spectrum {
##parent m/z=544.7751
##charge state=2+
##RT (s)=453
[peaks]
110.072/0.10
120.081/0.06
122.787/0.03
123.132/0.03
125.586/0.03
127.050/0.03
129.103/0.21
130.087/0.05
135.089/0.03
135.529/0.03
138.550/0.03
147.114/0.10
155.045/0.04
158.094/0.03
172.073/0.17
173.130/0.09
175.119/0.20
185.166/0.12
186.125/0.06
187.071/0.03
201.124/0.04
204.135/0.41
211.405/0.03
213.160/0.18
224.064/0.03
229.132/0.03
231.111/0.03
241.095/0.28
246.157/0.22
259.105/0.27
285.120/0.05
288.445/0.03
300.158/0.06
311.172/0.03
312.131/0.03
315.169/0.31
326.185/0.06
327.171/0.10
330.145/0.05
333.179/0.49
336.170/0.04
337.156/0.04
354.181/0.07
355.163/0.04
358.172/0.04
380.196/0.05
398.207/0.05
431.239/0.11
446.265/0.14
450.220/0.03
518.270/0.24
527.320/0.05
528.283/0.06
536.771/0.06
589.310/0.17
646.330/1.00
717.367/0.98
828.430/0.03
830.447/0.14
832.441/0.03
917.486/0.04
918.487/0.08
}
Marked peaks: y1 (175.119), y5 (431.239), y6 (518.270), y7 (589.310), y8 (646.330), y9 (717.367), y10 (830.447), y11 (917.486), b2 (172.073), b3 (259.105), y1-NH3 (158.094), b2-NH3 (155.045), b3-H2O (241.095), b4-H2O (354.181), b4-NH3 (355.163), a3 (231.111), SL-CO internal (173.130), SL internal (201.124), NSL internal (315.169)
Proposed peptide: GNSLAGASGAAGR
Match probability: 0.90
Elemental formula: C42H73N17O17
Calculated monoisotopic mass: 1087.5370 Da
Precursor error: -1.3 ppm
Share of listed intensity explained: 55%
Cleavages seen: 8 of 12

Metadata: Material from Acididesulfobacillus acetoxydans was analysed. Digestion was done with trypsin. The measurements used Orbitrap Exploris 480 as the mass spectrometer and HCD for fragmentation.